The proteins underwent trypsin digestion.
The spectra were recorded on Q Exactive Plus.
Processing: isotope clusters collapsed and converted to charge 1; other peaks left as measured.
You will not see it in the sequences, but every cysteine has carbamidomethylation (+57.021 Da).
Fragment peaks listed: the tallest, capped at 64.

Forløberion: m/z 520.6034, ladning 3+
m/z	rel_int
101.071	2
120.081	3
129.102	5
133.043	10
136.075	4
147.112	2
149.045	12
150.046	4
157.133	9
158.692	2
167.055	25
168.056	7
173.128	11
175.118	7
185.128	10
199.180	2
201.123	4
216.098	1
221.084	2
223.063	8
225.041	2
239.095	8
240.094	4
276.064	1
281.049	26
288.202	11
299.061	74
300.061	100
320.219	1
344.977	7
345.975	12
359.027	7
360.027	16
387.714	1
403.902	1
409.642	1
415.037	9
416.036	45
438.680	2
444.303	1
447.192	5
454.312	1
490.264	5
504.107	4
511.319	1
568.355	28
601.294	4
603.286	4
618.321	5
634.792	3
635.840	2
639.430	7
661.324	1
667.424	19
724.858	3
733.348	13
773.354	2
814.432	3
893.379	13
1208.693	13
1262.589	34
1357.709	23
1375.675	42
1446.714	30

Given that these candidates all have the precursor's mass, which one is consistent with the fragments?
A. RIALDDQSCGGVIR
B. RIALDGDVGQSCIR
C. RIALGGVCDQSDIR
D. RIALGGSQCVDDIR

RIALGGVCDQSDIR, candidate C. Matched b and y fragment ions: 3 for A, 3 for B, 10 for C and 4 for D.

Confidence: near certain, 99%
Assignments:
101.071 → imm(Q)
133.043 → imm(C(cam))
175.118 → y1
288.202 → y2
438.680 → y7-NH3++
447.192 → y7++
454.312 → b4
490.264 → y4
568.355 → b6
601.294 → y5-NH3
618.321 → y5
639.430 → a7
667.424 → b7
733.348 → y6
893.379 → y7